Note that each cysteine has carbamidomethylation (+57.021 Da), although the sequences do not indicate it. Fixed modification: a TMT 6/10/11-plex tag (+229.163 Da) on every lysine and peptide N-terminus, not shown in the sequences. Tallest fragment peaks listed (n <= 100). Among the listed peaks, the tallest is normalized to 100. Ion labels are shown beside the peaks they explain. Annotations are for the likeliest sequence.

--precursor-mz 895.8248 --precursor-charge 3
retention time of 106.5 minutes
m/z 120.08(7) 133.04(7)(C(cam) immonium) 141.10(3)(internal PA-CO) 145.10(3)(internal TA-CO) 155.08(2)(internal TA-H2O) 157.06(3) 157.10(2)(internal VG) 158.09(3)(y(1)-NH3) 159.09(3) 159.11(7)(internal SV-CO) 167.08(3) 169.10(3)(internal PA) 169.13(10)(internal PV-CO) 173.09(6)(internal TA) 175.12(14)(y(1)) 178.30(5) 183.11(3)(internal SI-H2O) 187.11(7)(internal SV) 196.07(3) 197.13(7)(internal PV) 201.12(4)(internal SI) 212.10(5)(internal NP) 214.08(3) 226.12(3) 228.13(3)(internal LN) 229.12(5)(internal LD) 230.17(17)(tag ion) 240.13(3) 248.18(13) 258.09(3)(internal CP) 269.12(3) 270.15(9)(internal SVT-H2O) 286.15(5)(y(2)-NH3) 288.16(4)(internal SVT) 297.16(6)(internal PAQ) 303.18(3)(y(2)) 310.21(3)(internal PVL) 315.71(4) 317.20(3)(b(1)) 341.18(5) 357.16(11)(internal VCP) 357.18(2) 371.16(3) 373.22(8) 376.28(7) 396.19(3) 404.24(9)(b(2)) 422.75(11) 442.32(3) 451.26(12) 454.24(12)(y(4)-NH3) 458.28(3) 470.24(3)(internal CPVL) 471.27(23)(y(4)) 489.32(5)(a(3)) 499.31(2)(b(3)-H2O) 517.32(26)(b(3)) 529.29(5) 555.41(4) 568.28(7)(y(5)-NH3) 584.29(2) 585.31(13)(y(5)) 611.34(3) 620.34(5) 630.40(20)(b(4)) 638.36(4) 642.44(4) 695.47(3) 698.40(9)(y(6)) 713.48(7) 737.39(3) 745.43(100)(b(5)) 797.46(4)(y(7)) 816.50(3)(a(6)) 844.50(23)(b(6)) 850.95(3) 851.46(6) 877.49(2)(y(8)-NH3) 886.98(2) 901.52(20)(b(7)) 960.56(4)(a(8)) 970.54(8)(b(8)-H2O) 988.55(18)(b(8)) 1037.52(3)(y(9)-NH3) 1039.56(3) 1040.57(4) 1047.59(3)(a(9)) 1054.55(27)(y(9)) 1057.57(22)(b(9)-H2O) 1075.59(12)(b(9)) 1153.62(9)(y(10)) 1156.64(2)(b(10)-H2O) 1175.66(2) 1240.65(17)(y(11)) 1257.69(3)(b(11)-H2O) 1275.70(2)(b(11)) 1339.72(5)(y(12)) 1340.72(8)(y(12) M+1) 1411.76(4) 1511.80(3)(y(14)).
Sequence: SSILDVGSSVTAVSVCPVLNPAQR
Match probability: 0.99
Alternatives: none
Modified residues: only the fixed ones | Mass error: +5.8 ppm | Matched intensity: 77% | From protein: Elongator complex protein 2 (Elp2, Q91WG4) | Residues: 714-737 | Specificity: one end was not made by the enzyme

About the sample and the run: The sample was taken from Mus musculus. Experimental condition: material: spinal cord, Triton X-100 insoluble fraction; extract: 0.5% Triton X-100 insoluble fraction. Enzymatic digestion was performed using trypsin. Measurements were performed with Orbitrap Fusion Lumos as the instrument.